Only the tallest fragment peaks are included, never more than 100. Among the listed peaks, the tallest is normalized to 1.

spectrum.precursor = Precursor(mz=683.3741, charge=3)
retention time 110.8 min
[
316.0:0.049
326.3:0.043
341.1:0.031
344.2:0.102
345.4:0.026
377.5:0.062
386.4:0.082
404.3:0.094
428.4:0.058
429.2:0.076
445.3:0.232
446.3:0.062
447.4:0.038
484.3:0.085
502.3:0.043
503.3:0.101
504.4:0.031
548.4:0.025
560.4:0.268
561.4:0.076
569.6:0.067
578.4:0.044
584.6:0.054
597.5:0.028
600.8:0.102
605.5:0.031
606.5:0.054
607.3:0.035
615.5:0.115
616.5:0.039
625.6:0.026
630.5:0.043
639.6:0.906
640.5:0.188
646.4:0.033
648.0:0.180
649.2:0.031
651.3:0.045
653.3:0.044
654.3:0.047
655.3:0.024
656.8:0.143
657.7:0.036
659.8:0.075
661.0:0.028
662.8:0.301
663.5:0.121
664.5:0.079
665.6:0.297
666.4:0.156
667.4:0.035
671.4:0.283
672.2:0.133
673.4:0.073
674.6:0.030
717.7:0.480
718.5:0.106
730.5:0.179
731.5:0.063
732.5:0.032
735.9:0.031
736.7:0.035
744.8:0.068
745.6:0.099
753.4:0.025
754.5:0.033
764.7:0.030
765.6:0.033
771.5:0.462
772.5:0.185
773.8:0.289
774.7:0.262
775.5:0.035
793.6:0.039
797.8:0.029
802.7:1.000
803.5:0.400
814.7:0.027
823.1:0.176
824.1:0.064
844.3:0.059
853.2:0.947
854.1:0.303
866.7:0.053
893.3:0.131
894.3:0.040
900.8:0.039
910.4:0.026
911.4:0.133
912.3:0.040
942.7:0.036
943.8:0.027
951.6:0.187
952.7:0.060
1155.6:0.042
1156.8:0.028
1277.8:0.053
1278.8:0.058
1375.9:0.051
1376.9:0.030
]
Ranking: {"[+27.9949]-TTLTGLRPGTEYGIGVSAVK": 0.90}
Precursor error: +2.7 ppm; Bond coverage: 12 of 19; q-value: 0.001; Protein's organism: Homo sapiens
What each peak is:
  344.2 b3
  386.4 b7^2 or y4-H2O
  404.3 y4
  445.3 b4
  446.3 b4 M+1
  484.3 b5-H2O
  502.3 b5
  503.3 y5
  504.4 y5 M+1
  560.4 y6
  561.4 y6 M+1
  578.4 b11^2
  615.5 b6
  616.5 b6 M+1
  639.6 y13^2
  673.4 y7
  674.6 y7 M+1
  717.7 y14^2
  730.5 y8
  731.5 y8 M+1
  754.5 b7-NH3
  771.5 b7
  772.5 b7 M+1
  773.8 b15^2 or y15^2
  802.7 y16^2
  823.1 b16^2
  853.2 y17^2
  951.6 b19^2
  1155.6 b11
  1156.8 b11 M+1
  1277.8 y13

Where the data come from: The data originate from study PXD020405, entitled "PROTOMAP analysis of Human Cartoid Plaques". Biological source: Homo sapiens. The study compares the proteome of ruptured (ulcerated) regions of human carotid atherosclerotic plaques with stable plaque tissue from the same specimens, using the PROTOMAP approach. Conditions of this sample: material: carotid atherosclerotic plaque tissue; clinical group: carotid atherosclerosis; method: SDS-PAGE in-gel tryptic digest, label-free LC-MS/MS; fraction: gel band 1. The protease here was trypsin. Fragment ions were generated by CID. Fragment masses are of low resolution, good to about 0.5 m/z.